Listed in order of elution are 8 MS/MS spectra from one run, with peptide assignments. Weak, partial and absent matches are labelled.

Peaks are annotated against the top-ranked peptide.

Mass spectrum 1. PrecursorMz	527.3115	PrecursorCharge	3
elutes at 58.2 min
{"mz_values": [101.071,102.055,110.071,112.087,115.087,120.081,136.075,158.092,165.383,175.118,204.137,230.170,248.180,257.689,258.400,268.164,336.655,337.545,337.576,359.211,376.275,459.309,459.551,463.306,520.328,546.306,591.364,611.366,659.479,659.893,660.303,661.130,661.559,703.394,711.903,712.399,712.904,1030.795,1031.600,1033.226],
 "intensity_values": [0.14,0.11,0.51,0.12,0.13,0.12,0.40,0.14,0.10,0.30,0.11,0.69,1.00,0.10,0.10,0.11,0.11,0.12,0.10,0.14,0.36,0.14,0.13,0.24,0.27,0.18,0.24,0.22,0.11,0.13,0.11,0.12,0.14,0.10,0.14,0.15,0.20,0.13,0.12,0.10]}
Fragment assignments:
376.275 y1 +K(tmt)
463.306 y2 +S
520.328 y3 +G
591.364 y4 +A
359.211 b1 +(tmt)-E
546.306 y8-17^2
102.055 Imm-E
112.087 Imm-R-17
136.075 Imm-Y
230.170 tag ion
Leading candidate: (tmt)-EIRPTYAGSK(tmt)
Conf.: 85%
Modified residues: a TMT 6/10/11-plex tag on the N-terminus and a TMT 6/10/11-plex tag on K10
Monoisotopic mass: 1578.9135 Da
Neutral mass: 1578.913 Da

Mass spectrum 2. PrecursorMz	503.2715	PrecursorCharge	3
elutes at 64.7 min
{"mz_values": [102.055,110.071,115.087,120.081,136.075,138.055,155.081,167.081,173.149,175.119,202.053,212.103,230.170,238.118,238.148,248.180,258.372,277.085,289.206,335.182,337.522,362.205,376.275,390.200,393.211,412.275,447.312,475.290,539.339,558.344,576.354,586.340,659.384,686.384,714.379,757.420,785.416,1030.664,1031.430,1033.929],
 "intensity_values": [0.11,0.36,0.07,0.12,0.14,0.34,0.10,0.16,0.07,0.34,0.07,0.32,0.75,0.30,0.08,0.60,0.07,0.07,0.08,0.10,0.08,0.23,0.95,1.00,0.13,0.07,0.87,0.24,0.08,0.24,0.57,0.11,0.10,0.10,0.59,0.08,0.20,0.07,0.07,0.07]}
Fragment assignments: no assignments
Leading candidate: no confident match
Neutral mass: 1506.793 Da

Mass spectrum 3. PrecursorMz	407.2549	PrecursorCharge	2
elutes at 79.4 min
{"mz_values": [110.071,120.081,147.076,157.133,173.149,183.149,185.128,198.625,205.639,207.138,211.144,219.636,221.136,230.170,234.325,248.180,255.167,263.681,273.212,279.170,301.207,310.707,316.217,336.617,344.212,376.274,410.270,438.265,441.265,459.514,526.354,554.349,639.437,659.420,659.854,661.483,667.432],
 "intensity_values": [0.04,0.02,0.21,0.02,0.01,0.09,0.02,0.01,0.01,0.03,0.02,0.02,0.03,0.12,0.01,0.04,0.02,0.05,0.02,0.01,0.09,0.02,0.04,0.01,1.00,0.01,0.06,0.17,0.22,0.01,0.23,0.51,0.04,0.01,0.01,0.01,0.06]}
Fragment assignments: no assignments
Leading candidate: no confident match
Neutral mass: 812.495 Da

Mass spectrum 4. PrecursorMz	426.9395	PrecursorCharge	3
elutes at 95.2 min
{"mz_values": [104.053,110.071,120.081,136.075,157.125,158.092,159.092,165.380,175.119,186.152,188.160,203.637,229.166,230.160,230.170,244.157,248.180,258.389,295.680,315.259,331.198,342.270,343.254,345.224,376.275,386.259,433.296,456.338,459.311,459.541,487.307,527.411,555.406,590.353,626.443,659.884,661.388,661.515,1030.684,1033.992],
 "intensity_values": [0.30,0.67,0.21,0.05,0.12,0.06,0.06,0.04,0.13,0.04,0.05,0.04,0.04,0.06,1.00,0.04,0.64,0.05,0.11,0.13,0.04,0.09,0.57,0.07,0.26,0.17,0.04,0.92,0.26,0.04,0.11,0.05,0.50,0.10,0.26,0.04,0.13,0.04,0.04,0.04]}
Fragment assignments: no assignments
Leading candidate: unassigned
Neutral mass: 1277.797 Da

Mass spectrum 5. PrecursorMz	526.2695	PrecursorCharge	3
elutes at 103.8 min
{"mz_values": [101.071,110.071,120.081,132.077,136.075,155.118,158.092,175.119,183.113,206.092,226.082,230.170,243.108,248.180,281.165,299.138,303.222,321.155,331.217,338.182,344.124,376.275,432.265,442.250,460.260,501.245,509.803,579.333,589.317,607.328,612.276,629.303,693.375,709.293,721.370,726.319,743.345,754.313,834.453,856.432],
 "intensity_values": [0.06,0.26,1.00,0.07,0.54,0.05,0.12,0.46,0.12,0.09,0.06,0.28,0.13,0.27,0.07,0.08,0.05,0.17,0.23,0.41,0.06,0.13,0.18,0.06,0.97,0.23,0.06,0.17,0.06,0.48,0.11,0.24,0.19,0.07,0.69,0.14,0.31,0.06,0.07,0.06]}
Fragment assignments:
175.119 y1 +R
338.182 y2 +Y
501.245 y3 +Y
629.303 y4 +Q
743.345 y5 +N
856.432 y6 +L
331.217 b1 +(tmt)-T
460.260 b2 +E
607.328 b3 +F
721.370 b4 +N
834.453 b5 +L
158.092 y1-17
321.155 y2-17
612.276 y4-17
726.319 y5-17
442.250 b2-18
589.317 b3-18
303.222 a1
432.265 a2
579.333 a3
693.375 a4
243.108 internal NQ
101.071 Imm-Q
120.081 Imm-F
136.075 Imm-Y
230.170 tag ion
Leading candidate: (tmt)-TEFNLNQYYR
Conf.: 99%
Modified residues: a TMT 6/10/11-plex tag on the N-terminus
Monoisotopic mass: 1575.7884 Da
Neutral mass: 1575.787 Da

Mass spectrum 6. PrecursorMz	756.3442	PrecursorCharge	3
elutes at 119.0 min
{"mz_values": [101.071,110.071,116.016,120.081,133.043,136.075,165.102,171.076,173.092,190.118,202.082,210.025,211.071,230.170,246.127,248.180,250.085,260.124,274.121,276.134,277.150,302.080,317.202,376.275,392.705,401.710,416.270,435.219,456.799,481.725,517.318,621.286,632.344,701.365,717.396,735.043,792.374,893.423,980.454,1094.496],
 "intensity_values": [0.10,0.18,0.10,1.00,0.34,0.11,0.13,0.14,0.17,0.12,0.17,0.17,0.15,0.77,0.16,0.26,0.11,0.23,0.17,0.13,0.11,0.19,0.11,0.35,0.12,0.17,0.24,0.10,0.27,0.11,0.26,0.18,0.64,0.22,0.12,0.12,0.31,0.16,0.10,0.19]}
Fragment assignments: no assignments
Leading candidate: no reliable match
Neutral mass: 2266.011 Da

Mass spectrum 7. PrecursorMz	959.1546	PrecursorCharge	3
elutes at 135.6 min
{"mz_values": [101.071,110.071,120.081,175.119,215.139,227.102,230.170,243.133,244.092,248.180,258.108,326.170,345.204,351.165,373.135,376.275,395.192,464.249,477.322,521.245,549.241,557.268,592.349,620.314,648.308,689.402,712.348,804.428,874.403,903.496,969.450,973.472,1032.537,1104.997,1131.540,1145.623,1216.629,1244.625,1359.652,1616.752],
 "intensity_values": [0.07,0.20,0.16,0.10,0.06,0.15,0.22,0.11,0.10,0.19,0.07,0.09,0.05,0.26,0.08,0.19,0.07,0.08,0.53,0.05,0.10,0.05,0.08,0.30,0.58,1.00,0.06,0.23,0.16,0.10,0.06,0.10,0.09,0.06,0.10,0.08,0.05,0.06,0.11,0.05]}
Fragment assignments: no assignments
Leading candidate: unassigned
Neutral mass: 2874.442 Da

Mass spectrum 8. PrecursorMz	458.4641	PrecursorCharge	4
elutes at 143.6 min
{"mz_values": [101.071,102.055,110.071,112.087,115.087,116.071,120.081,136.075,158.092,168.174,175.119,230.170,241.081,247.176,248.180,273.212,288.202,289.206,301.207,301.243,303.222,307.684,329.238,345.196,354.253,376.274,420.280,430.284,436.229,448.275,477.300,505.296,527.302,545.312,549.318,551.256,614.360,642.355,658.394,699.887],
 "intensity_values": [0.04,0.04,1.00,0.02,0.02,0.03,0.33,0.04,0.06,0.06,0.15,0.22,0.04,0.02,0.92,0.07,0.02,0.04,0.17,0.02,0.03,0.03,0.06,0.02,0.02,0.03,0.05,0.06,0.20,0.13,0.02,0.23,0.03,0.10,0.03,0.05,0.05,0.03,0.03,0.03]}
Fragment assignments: no assignments
Leading candidate: no reliable match
Neutral mass: 1829.827 Da

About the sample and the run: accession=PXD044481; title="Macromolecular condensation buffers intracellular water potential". Species of origin: Mus musculus. Recorded for this sample: material: primary lung fibroblasts; tmt channels: control, hypoosmotic, hyperosmotic, low temperature, high temperature (duplicates) mixed in one run. Protease: trypsin. The spectra come from Q Exactive, and fragmentation was by HCD.